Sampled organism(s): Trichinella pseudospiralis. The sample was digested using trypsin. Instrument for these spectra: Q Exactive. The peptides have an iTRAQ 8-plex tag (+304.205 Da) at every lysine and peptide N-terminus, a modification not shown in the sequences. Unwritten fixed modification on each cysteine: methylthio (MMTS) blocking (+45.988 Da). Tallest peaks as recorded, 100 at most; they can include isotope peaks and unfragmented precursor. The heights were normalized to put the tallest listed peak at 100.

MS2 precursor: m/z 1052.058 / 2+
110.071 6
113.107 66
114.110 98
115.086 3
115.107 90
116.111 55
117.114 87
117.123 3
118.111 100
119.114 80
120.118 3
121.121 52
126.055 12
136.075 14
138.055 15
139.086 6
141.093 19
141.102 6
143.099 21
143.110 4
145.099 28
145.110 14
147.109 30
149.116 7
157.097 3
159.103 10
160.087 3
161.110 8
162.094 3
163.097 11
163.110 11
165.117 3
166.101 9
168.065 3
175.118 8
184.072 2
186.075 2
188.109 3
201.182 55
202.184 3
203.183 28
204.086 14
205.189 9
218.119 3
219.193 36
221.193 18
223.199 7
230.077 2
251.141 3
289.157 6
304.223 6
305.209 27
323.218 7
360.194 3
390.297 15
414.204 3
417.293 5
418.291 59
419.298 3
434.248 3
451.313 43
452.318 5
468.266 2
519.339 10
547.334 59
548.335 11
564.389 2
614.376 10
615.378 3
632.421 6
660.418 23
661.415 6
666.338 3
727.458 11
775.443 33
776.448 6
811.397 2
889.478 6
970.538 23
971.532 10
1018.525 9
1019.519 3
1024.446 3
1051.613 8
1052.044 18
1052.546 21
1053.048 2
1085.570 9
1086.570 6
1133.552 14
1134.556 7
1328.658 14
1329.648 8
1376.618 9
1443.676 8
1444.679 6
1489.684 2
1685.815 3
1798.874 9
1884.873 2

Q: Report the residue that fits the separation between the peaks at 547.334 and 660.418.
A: The difference is 113.084, which corresponds to leucine or isoleucine (L/I), residue mass 113.084.

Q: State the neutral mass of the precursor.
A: With 1.00728 as the proton mass, (m/z − 1.00728) × 2 = 2102.101 Da.

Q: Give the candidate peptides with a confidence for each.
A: IEIN[Deamidated]NEN[Deamidated]GGELYK
Probability: 99%
Other contenders: n/a

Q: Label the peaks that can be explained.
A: 113.107 [tag reporter], 114.110 [tag reporter], 115.107 [tag reporter], 116.111 [tag reporter], 117.114 [tag reporter], 117.123 [tag reporter], 118.111 [tag reporter], 119.114 [tag reporter], 120.118 [tag reporter], 121.121 [tag reporter], 136.075 [imm Y], 230.077 [internal-N[Deamidated]N], 305.209 [cleaved tag], 390.297 [a1], 418.291 [b1], 419.298 [b1 M+1], 451.313 [y1], 452.318 [y1 M+1], 519.339 [a2], 547.334 [b2], 548.335 [b2 M+1], 614.376 [y2], 615.378 [y2 M+1], 632.421 [a3], 660.418 [b3], 727.458 [y3], 775.443 [b4], 776.448 [b4 M+1], 889.478 [b5], 970.538 [y6], 1018.525 [b6], 1052.044 [precursor^2], 1052.546 [precursor^2 M+1], 1053.048 [precursor^2 M+2], 1085.570 [y7], 1086.570 [y7 M+1], 1133.552 [b7], 1134.556 [b7 M+1], 1328.658 [y9], 1376.618 [b10], 1443.676 [y10], 1444.679 [y10 M+1], 1685.815 [y12]

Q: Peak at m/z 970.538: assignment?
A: At m/z 970.538 the ion is y6, which denotes the last 6 residues (GGELYK), charge 1+.

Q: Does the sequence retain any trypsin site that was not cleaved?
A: No site was missed.

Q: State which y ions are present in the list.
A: y1, y2, y3, y6, y7, y9, y10 and y12.